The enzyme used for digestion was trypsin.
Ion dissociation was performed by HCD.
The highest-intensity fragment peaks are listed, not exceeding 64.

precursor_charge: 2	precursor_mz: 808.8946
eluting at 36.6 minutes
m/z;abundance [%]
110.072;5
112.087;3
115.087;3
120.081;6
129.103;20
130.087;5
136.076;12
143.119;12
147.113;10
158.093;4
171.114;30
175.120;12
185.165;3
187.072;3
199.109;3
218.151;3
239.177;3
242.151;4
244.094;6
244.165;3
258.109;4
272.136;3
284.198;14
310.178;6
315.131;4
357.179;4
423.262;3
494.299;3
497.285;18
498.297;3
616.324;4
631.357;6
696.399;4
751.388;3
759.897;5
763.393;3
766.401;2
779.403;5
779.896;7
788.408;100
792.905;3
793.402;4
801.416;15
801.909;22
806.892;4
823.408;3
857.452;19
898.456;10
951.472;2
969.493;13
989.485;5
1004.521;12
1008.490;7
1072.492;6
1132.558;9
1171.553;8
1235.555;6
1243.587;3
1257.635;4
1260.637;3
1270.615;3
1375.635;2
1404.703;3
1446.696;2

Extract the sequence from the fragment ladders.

With m/z 808.8946 and charge 2+, the precursor has a neutral mass of 1615.775 Da.

Stepping through the y ions from the C-terminus, beginning from water plus a proton (19.018):
y1 147.113: +128.095 = K
y2 310.178: +163.065 = Y
y3 423.262: +113.084 = L/I
y4 494.299: +71.037 = A
y6 696.399: +202.100 = possibly T + T
y8 898.456: +202.057 = possibly D + S (order not shown)
y9 969.493: +71.037 = A
y10 1132.558: +163.065 = Y
y12 1375.635: +243.077 = possibly D + Q, or E + N (order not shown)
Last y -> MH+ (whole peptide): 241.15 = possibly L/I + Q (order not shown)

Take a proton (1.007) as the start and read the b series from the N-terminus:
b2 171.114: +170.107 = possibly A + V, or G + L/I (order not shown)
b3 242.151: +71.037 = A
b4 357.179: +115.028 = D

Between the cleavages of b 357.179 and y 1132.558, by the precursor mass: 128.05 = Q

Together the steps give <170.107>ADQYA<202.057><202.100>ALYK, with each open stretch written as its mass. Leu and Ile weigh the same, so both are written L.

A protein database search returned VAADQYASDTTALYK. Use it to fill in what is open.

170.107 Da is VA, whose residues add up to 170.106.
202.057 Da is SD, whose residues add up to 202.059.
202.100 Da is TT, whose residues add up to 202.095.
Its calculated mass is 1615.773 Da, and the precursor gives 1615.775.

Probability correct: 0.99
Fragment ions: y1 (147.113) | y2 (310.178) | y3 (423.262) | y4 (494.299) | y6 (696.399) | y8 (898.456) | y9 (969.493) | y10 (1132.558) | y12 (1375.635) | b2 (171.114) | b3 (242.151) | b4 (357.179) | y1-H2O (129.103) | y1-NH3 (130.087) | y11-NH3 (1243.587) | a2 (143.119) | internal AAD (258.109) | internal ADQ (315.131) | Imm-Y (136.076)
Likely co-fragmented peptide: VALVYGQM(ox)NEPPGAR (2+, m/z 809.41): y1 (175.120) | b3 (284.198) | y5 (497.285) | y10 (1072.492) | y11 (1235.555)